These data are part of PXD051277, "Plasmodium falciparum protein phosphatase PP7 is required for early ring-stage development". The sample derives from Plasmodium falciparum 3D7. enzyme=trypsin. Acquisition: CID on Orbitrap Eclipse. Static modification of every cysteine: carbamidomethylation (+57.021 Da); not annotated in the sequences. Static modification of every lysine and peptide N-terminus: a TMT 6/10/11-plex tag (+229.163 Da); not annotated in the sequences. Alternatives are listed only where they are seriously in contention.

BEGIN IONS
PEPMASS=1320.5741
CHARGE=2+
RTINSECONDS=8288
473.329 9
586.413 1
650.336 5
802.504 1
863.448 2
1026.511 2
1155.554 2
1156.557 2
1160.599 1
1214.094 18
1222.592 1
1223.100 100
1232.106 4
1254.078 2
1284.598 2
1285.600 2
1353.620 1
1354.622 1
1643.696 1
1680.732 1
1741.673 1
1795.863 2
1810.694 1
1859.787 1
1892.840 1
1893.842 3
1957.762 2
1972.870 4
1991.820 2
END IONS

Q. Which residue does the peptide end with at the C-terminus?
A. Lysine, i.e. K.

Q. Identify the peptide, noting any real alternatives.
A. GTFDNVYEES(ph)CES(ph)FLPK (very strong)

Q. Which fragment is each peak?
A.
y2	473.33
y3	586.41
b4	650.34
b6	863.45
b7	1026.51
b8	1155.55
b9	1284.60
y5-98	802.50
y13-98	1892.84
b10-98	1353.62
b8 M+1	1156.56
b9 M+1	1285.60
b10-98 M+1	1354.62

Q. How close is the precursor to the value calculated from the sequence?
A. The deviation from the calculated m/z of 1320.5728 is +1.0 ppm.